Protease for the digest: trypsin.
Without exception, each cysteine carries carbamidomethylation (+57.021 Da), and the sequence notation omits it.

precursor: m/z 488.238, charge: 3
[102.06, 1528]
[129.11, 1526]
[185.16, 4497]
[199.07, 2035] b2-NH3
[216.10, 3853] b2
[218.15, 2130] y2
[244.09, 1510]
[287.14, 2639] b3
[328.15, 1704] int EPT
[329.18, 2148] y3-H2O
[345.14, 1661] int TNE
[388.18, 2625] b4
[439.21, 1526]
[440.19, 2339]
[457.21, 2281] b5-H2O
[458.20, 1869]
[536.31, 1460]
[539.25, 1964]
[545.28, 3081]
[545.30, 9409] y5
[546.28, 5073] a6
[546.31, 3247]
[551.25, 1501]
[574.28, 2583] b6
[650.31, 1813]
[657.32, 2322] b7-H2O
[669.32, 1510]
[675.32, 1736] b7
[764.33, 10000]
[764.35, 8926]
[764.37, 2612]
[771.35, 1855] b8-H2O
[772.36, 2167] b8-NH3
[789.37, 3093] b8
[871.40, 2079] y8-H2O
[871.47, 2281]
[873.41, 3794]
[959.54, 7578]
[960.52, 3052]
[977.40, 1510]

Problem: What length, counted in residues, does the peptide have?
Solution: The peptide is 14 residues long.

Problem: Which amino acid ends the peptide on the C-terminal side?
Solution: Lysine [K].

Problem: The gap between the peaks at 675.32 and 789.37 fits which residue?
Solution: Measured gap 114.05 versus residue mass 114.04: a match to asparagine (N).

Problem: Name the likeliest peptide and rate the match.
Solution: SQATSVTNEPTEAK
Certainty: 0.99